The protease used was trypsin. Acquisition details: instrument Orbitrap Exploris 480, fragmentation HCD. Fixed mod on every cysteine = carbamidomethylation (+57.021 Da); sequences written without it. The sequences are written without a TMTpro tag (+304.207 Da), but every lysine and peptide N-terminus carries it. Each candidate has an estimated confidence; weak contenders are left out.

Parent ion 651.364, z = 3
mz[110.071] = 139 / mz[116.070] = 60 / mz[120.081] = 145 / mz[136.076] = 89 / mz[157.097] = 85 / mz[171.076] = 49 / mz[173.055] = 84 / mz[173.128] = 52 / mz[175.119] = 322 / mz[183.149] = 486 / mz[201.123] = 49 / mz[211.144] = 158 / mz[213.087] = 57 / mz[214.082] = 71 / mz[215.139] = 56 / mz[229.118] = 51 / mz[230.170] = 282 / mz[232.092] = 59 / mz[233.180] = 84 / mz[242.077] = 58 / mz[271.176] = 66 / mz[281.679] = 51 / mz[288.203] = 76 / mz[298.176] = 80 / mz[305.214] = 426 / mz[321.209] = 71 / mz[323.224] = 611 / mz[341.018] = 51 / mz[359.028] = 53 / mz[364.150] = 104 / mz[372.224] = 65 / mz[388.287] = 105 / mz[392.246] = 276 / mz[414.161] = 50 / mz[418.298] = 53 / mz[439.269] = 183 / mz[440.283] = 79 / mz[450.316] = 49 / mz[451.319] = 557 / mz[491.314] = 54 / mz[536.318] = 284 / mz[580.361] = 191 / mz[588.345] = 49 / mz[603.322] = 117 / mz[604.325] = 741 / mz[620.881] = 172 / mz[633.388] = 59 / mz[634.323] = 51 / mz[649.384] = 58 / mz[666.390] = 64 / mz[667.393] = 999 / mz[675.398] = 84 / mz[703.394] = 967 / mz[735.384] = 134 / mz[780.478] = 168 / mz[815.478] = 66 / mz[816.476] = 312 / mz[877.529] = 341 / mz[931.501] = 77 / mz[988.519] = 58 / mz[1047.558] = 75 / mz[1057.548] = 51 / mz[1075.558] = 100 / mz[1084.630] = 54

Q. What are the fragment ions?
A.
y1 +K: 451.319
y2 +Q(deam): 580.361
y3 +S: 667.393
y4 +I: 780.478
y5 +P: 877.529
y5++: 439.269
b1 +S: 392.246
b3 +PD: 604.325
b4 +V: 703.394
b5 +I: 816.476
b6 +N(deam): 931.501
b7 +G: 988.519
b8 +S: 1075.558
y3-H2O: 649.384
b8-H2O: 1057.548
a4: 675.398
a8: 1047.558
internal N(deam)G: 173.055
internal IS-CO: 173.128
internal PI-CO: 183.149
internal IS: 201.123
internal PI: 211.144
internal PD: 213.087
internal IN(deam): 229.118
internal SPI: 298.176
intact tag: 305.214

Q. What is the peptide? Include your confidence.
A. {"SPDVIN(deam)GSPISQ(deam)K": 0.99}